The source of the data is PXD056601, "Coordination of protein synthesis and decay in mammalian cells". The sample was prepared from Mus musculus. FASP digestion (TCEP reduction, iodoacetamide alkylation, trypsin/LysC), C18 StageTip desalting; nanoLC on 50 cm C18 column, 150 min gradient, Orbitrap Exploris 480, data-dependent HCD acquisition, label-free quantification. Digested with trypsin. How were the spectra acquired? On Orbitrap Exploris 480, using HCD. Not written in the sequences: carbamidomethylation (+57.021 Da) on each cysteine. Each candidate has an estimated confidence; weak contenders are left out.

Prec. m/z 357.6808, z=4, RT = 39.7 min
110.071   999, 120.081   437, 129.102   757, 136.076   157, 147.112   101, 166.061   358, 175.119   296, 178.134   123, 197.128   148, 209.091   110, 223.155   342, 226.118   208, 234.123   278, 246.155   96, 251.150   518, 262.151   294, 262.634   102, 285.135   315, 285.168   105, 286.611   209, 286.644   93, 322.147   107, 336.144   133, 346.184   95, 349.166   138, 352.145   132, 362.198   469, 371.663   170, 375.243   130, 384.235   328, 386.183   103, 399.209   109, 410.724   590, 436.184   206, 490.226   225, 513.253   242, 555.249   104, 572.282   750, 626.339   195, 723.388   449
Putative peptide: FHTQVDKPENGR
Assignment confidence: 0.80
Other contenders: nothing close
Peak assignments: 110.07 -> imm H | 120.08 -> imm F | 175.12 -> y1+ | 285.14 -> b2+ | 286.64 -> y5++ | 346.18 -> y3+ | 386.18 -> b3+ | 513.25 -> y9-NH3++ | 555.25 -> y5-NH3+ | 572.28 -> y5+